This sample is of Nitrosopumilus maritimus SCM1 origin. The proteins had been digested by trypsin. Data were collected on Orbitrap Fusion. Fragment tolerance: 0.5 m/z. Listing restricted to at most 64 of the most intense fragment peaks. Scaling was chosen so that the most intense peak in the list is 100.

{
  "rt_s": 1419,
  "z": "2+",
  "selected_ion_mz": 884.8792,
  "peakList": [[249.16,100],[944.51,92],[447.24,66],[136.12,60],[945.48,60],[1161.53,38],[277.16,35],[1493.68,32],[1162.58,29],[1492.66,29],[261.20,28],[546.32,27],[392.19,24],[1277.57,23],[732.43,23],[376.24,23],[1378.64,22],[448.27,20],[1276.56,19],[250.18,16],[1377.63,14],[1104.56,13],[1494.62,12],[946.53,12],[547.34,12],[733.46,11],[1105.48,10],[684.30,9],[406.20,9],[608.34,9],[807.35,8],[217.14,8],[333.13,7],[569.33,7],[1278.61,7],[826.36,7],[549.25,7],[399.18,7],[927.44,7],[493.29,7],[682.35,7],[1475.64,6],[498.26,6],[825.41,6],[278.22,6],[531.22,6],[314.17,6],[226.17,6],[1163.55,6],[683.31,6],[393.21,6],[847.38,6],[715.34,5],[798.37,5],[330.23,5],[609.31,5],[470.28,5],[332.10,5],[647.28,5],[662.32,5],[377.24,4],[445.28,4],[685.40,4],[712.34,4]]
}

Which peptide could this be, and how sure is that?
YLDTDGC[+57.0215]PDWVADNK
Assignment confidence: 0.99

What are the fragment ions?
261.20 -> y2; 376.24 -> y3; 447.24 -> y4; 546.32 -> y5; 732.43 -> y6; 847.38 -> y7; 944.51 -> y8; 1104.56 -> y9; 1161.53 -> y10; 1276.56 -> y11; 1377.63 -> y12; 1492.66 -> y13; 277.16 -> b2; 392.19 -> b3; 493.29 -> b4; 608.34 -> b5; 825.41 -> b7; 715.34 -> y6-17; 927.44 -> y8-17; 1475.64 -> y13-17; 647.28 -> b6-18; 807.35 -> b7-18; 249.16 -> a2; 377.24 -> y3 13C; 393.21 -> b3 13C; 448.27 -> y4 13C; 547.34 -> y5 13C; 733.46 -> y6 13C; 945.48 -> y8 13C; 1105.48 -> y9 13C; 1162.58 -> y10 13C; 1493.68 -> y13 13C

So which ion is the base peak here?
You are looking at a2 at m/z 249.16, which corresponds to the first 2 residues (YL), charge 1+, minus CO.